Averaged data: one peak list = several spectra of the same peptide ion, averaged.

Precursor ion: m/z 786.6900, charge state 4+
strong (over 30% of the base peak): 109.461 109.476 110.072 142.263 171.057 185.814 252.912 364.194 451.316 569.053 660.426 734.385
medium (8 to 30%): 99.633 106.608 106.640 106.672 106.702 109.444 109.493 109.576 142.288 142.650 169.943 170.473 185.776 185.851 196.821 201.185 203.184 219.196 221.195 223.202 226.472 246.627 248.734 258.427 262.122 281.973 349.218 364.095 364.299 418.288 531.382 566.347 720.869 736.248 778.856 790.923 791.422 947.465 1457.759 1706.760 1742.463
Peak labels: 451.316 -> y1 +K(+304.21), 566.347 -> y2 +D, 531.382 -> b2 +(+304.21)-LL, 660.426 -> b3 +E, 734.385 -> b10(2+), 790.923 -> b11(2+) +I, 110.072 -> Imm-H, 791.422 -> b11(2+) iso1
Peptide candidates:
#1 (+304.21)-LLEPQDC(+57.02)VAHILPVIVNFSQDK(+304.21)	90%
Modifications: an iTRAQ 8-plex tag on the N-terminus, carbamidomethylation on C7 and an iTRAQ 8-plex tag on K22
Molecular formula: C128[13C]14H231N35[15N]2O40S
Monoisotopic mass: 3142.7310 Da
Source protein: Serine/threonine-protein phosphatase 2A 65 kDa regulatory subunit A gamma isoform (PP2AA3, Q38951)
Taxon: Arabidopsis thaliana
Residues the ladder does not order: L1-L2, P4-H10, L12-Q20

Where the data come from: Sample source (organism): Arabidopsis thaliana. Fragmentation used: HCD.